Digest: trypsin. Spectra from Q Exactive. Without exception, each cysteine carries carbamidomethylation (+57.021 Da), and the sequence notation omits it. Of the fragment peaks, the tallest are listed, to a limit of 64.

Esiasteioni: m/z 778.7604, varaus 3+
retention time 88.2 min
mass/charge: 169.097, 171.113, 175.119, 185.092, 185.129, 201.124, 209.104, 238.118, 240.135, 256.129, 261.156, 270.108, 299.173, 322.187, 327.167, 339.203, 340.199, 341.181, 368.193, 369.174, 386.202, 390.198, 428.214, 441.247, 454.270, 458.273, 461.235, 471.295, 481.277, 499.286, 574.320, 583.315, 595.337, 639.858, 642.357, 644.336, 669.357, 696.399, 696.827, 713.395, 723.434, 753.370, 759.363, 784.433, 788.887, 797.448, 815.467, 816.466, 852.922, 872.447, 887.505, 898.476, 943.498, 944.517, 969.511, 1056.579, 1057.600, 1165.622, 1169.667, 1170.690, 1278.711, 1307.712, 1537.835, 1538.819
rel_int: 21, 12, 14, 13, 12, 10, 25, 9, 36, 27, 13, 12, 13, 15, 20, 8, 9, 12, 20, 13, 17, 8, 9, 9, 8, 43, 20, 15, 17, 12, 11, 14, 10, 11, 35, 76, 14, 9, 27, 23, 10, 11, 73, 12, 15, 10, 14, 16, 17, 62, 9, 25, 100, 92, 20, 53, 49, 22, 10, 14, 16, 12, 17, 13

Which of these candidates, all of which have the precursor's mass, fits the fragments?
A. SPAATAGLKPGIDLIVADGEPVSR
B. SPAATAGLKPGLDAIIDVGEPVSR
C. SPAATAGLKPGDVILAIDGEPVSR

Option: C; peptide: SPAATAGLKPGDVILAIDGEPVSR.

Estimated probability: 99%
Fragment matches: 175.119 -> y1, 458.273 -> y4, 644.336 -> y6, 759.363 -> y7, 872.447 -> y8, 1056.579 -> y10, 1537.835 -> y15, 185.092 -> b2, 256.129 -> b3, 327.167 -> b4, 428.214 -> b5, 669.357 -> b8, 797.448 -> b9, 1165.622 -> b13, 583.315 -> b13(2+), 1278.711 -> b14, 639.858 -> b14(2+), 696.399 -> b15(2+), 441.247 -> y4-17, 238.118 -> b3-18, 169.097 -> int. PA, 185.129 -> int. LA, 240.135 -> int. PAA, 270.108 -> int. PGD, 341.181 -> int. PAAT
Looks chimeric with: IGAGSLIGAGALIAENK/2 at m/z 777.95, with 171.113 -> b2, 261.156 -> y2, 299.173 -> b4, 386.202 -> b5, 390.198 -> y3, 461.235 -> y4, 499.286 -> b6, 574.320 -> y5, 815.467 -> y8